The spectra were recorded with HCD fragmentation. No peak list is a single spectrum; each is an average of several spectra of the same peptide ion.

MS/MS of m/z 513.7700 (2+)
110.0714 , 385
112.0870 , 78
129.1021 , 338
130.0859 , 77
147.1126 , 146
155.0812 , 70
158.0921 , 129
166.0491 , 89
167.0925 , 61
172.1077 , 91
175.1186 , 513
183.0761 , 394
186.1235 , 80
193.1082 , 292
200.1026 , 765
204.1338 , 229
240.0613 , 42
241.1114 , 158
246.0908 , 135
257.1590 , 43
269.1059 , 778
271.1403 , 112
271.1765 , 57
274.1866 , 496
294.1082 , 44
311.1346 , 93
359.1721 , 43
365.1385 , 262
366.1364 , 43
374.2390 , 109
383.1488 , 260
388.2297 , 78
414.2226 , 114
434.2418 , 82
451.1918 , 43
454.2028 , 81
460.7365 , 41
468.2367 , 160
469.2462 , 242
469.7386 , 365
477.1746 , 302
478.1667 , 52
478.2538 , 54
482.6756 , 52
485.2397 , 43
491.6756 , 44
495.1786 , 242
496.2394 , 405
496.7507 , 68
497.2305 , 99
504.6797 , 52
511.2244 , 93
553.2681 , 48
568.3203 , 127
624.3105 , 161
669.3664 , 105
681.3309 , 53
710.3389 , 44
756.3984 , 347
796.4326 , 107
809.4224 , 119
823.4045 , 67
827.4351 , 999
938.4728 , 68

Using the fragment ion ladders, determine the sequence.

A precursor at m/z 513.7700 with charge 2+ means a neutral mass of 1025.525 Da.

We read the y series from the C-terminus, starting from water plus a proton (19.018):
y1 147.1126: +128.0948 = K
y2 204.1338: +57.0212 = G
y4 374.2390: +170.1052 = a mass that would fit A + V, or G + L/I
y 568.3203: +194.0813 = a mass that would fit G + H
y 669.3664: +101.0461 = T
y 756.3984: +87.0320 = S
y 827.4351: +71.0367 = A
What remains between the final y ion and the whole peptide (MH+)? 199.10 = a mass that would fit A + Q

b series, read from the N-terminus, beginning at a proton (1.007):
b2 200.1026: +199.0953 = a mass that would fit A + Q
b3 271.1403: +71.0377 = A
b 823.4045: +552.2642 = an unresolved gap
Difference between MH+ less water and the last b ion: 185.12 = a mass that would fit G + K

What the steps support is [gap 199.0953]AST[gap 194.0813][gap 170.1052]GK; they leave the rest open.

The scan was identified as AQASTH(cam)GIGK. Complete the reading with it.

AQ accounts for the 199.0953 gap (calc. 199.096).
H(cam) accounts for the 194.0813 gap (calc. 194.080).
GI accounts for the 170.1052 gap (calc. 170.106).
Calculated mass 1025.525 Da; observed 1025.525 Da.

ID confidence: 99%
Interpreted peaks:
| m/z | ion |
|---|---|
| 827.4351 | y8 |
| 200.1026 | b2 |
| 183.0761 | b2-NH3 |
| 110.0714 | imm. H |
| 469.7386 | y9-NH3++ |
| 756.3984 | y7 |
| 129.1021 | y1-H2O |
| 469.2462 | y9-H2O++ |
| 204.1338 | y2 |
| 147.1126 | y1 |
| 568.3203 | y5 |
| 809.4224 | y8-H2O |
| 414.2226 | y8++ |
| 271.1403 | b3 |
| 374.2390 | y4 |
| 669.3664 | y6 |
| 172.1077 | a2 |
| 454.2028 | internal ASTH(cam) |
| 186.1235 | y2-H2O |
| 130.0859 | y1-NH3 |
| 938.4728 | y9-NH3 |
| 823.4045 | b8 |
| 478.2538 | y9++ |